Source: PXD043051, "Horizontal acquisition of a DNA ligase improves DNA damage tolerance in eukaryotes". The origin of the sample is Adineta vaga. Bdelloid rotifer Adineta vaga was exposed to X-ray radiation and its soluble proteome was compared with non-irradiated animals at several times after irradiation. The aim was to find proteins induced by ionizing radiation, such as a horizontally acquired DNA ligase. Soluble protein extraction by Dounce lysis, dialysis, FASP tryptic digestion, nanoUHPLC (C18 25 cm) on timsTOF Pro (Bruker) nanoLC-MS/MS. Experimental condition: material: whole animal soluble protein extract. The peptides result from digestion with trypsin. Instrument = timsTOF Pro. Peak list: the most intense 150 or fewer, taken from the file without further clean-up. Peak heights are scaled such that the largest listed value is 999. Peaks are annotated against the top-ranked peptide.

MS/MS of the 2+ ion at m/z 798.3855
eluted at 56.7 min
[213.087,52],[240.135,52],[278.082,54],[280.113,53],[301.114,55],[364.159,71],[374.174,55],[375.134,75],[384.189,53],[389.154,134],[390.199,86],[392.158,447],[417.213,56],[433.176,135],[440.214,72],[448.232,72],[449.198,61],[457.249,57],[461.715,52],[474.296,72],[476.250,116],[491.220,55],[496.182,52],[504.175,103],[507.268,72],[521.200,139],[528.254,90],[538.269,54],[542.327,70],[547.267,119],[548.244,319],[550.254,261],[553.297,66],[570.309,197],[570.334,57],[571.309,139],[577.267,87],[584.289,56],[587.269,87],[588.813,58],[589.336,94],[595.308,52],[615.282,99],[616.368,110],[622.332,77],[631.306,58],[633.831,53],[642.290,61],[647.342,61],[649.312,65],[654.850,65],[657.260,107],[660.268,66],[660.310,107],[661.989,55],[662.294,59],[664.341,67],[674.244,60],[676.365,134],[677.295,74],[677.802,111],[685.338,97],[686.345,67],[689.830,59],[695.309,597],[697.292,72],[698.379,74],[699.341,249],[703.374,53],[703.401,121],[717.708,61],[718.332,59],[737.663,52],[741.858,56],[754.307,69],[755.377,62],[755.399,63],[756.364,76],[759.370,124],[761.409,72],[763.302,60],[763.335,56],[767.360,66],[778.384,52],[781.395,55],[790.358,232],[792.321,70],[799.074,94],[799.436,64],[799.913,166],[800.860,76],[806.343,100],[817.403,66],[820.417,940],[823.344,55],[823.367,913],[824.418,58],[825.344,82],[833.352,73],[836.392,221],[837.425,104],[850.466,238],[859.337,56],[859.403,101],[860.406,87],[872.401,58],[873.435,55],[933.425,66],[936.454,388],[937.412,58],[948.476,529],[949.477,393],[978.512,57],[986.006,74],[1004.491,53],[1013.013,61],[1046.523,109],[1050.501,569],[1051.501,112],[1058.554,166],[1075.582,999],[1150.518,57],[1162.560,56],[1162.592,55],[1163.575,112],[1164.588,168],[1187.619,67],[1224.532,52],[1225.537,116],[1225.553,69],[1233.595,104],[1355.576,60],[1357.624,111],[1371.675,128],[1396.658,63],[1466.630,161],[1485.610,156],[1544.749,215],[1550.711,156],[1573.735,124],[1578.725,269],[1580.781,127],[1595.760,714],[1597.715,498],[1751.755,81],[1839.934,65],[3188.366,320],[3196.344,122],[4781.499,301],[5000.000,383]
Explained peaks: 823.367 is y7, 1595.760 is precursor, 695.309 is y6, 1050.501 is y9, 936.454 is y8, 548.244 is y5, 433.176 is b4, 1051.501 is y9 isotope, 1163.575 is y10, 660.310 is b6, 806.343 is y7-NH3, 528.254 is b5-H2O, 756.364 is b7-NH3, 677.295 is y6-H2O, 755.377 is b7-H2O, 642.290 is b6-H2O, 491.220 is y4
Best candidate: AMETLNIQFGSNDR [very likely]
PTMs: none
Molecular formula: C66H106N20O24S
Monoisotopic mass: 1594.7410 Da
Explained intensity: 22%
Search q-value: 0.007
From protein: Guanine nucleotide-binding protein G(O) subunit alpha (XAT740_LOCUS38743, A0A815S382)
Observed mass: 1594.756 Da
Stretches of unproven order: A1-T4, S11-R14
Another precursor seems to contribute: LMEC[Carbamidomethyl]DLC[Carbamidomethyl]SLDSVR [z=2] - 374.174 is b3, 476.250 is y4, 676.365 is y6, 836.392 is y7, 949.477 is y8, 1224.532 is y10